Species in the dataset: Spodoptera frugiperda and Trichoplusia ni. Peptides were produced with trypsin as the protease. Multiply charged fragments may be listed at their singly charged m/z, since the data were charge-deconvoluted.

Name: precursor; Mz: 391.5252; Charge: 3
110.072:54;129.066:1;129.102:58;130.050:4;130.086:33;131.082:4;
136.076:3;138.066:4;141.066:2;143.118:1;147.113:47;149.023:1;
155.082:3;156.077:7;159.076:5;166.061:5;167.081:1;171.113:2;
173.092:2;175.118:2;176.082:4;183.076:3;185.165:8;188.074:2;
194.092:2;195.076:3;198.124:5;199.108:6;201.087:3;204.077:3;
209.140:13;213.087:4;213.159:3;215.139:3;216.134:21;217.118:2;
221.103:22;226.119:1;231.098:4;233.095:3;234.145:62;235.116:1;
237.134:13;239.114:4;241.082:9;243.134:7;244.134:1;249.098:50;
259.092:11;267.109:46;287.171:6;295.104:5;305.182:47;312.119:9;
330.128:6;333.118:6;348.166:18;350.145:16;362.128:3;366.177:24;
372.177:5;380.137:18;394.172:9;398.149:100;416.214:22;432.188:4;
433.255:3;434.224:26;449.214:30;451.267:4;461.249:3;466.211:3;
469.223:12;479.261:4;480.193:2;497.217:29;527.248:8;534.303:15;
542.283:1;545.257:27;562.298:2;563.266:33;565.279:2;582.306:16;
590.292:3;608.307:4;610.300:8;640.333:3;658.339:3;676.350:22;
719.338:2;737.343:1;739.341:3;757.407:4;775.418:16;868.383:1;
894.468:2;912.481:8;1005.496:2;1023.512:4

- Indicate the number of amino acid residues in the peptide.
  Length: 10 residues.

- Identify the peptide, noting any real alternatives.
  1. MEHVIEEASK, 0.99

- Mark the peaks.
  147.113 (y1), 234.145 (y2), 305.182 (y3), 434.224 (y4), 563.266 (y5), 676.350 (y6), 775.418 (y7), 912.481 (y8), 398.149 (b3), 497.217 (b4), 610.300 (b5), 739.341 (b6), 868.383 (b7), 129.102 (y1-H2O), 130.086 (y1-NH3), 216.134 (y2-H2O), 217.118 (y2-NH3), 287.171 (y3-H2O), 416.214 (y4-H2O), 545.257 (y5-H2O), 658.339 (y6-H2O), 757.407 (y7-H2O), 894.468 (y8-H2O), 1023.512 (y9-H2O), 380.137 (b3-H2O), 233.095 (a2), 469.223 (a4), 582.306 (a5), 131.082 (internal AS-CO), 141.066 (internal AS-H2O), 159.076 (internal AS), 173.092 (internal EA-CO), 183.076 (internal EA-H2O), 185.165 (internal VI-CO), 201.087 (internal EA), 209.140 (internal HV-CO), 213.159 (internal VI), 215.139 (internal IE-CO), 231.098 (internal EE-CO), 237.134 (internal HV), 239.114 (internal EH-CO), 241.082 (internal EE-H2O), 243.134 (internal IE), 249.098 (internal EH-H2O), 259.092 (internal EE), 267.109 (internal EH), 312.119 (internal EEA-H2O), 330.128 (internal EEA), 348.166 (internal EHV-H2O), 366.177 (internal EHV), 372.177 (internal IEE), 479.261 (internal EHVI), 110.072 (imm H)

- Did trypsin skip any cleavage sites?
  No missed sites.

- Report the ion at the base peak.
  The annotation at m/z 398.149 is b3, which stands for the first 3 residues (MEH), charge 1+.